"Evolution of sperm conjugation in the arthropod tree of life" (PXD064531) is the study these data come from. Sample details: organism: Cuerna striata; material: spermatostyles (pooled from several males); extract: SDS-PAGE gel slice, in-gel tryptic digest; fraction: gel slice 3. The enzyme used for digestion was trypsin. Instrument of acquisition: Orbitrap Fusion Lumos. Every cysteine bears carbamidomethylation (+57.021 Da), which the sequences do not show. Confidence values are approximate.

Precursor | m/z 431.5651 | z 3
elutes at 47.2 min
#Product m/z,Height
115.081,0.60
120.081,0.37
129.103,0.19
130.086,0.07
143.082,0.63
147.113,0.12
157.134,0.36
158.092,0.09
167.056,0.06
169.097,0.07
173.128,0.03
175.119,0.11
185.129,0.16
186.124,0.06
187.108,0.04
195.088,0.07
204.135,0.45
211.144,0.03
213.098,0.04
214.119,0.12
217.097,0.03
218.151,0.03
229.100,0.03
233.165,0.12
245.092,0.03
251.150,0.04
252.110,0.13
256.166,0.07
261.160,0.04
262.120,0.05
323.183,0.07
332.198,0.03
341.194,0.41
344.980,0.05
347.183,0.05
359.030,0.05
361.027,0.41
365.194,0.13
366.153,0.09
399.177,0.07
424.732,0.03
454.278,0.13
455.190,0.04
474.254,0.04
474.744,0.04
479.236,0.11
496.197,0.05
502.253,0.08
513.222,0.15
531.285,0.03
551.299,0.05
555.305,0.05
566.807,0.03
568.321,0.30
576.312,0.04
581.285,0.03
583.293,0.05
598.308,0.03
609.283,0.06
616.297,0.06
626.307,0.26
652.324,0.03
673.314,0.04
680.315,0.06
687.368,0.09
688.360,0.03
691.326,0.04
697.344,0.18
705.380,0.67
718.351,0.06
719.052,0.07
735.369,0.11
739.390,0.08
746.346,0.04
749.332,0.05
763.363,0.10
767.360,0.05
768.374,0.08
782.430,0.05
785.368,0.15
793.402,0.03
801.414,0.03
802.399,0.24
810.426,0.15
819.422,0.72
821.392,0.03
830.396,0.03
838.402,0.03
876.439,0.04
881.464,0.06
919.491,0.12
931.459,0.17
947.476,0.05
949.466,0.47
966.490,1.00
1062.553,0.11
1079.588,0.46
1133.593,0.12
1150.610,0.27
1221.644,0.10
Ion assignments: 120.081: immonium F; 129.103: y1-H2O; 130.086: y1-NH3; 143.082: b2; 147.113: y1; 157.134: int(AL-CO); 185.129: int(AL); 186.124: a3; 187.108: y2-NH3; 195.088: int(HG); 204.135: y2; 214.119: b3; 233.165: int(LF-CO); 251.150: int(IH); 252.110: int(NH); 256.166: int(AAL); 261.160: int(LF); 262.120: int(FN); 323.183: y3-H2O; 332.198: int(ALF); 341.194: y3; 365.194: int(HNI); 366.153: int(NHN); 399.177: int(FNH); 454.278: y4; 479.236: int(NHNI); 502.253: int(HNIH); 513.222: int(FNHN); 551.299: y5-NH3; 568.321: y5; 705.380: y6; 802.399: y7-NH3; 819.422: y7; 949.466: y8-NH3; 966.490: y8; 1062.553: y9-NH3; 1133.593: y10-NH3; 1150.610: y10; 1221.644: y11
Call: AAALFNHNIHGK
P(correct): 99%
Modifications: none; Elemental formula: C58H89N19O15; Error: -3.9 ppm; Share of listed intensity explained: 62%; Residues the ladder does not order: none